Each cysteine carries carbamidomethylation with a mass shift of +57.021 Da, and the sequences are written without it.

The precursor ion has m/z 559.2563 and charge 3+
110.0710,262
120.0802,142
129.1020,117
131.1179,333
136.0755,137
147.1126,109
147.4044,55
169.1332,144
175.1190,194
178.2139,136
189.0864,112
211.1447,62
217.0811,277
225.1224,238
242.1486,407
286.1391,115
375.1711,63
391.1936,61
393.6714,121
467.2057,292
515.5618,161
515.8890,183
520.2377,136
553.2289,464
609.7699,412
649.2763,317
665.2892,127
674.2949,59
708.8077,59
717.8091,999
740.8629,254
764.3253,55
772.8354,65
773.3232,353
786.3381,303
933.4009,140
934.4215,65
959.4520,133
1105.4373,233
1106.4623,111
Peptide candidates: {"LQSELGDFHEETDR": "confident, 99%"}
Elemental formula: C70H106N20O28 | Theoretical neutral mass: 1674.7485 Da | Matched intensity: 74% | Cleavages seen: 10 of 13 | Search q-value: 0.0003 | Neutral mass: 1674.747 Da | Termini: one end was not made by the enzyme | Order not fixed by the main ion series: L1-Q2, G6-D7, T12-D13
Assigned peaks: 175.1190 -> y(1); 391.1936 -> y(3); 520.2377 -> y(4); 649.2763 -> y(5); 786.3381 -> y(6); 393.6714 -> y(6) 2+; 933.4009 -> y(7); 467.2057 -> y(7) 2+; 1105.4373 -> y(9); 553.2289 -> y(9) 2+; 609.7699 -> y(10) 2+; 674.2949 -> y(11) 2+; 717.8091 -> y(12) 2+; 242.1486 -> b(2); 665.2892 -> y(11)-H2O 2+; 708.8077 -> y(12)-H2O 2+; 772.8354 -> y(13)-H2O 2+; 773.3232 -> y(13)-NH3 2+; 225.1224 -> b(2)-NH3; 189.0864 -> internal-SE-CO; 217.0811 -> internal-SE; 286.1391 -> internal-LGD; 110.0710 -> Imm-H; 120.0802 -> Imm-F

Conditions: These are HCD spectra acquired on Orbitrap Fusion ETD. These are synthetic peptides, not a digest.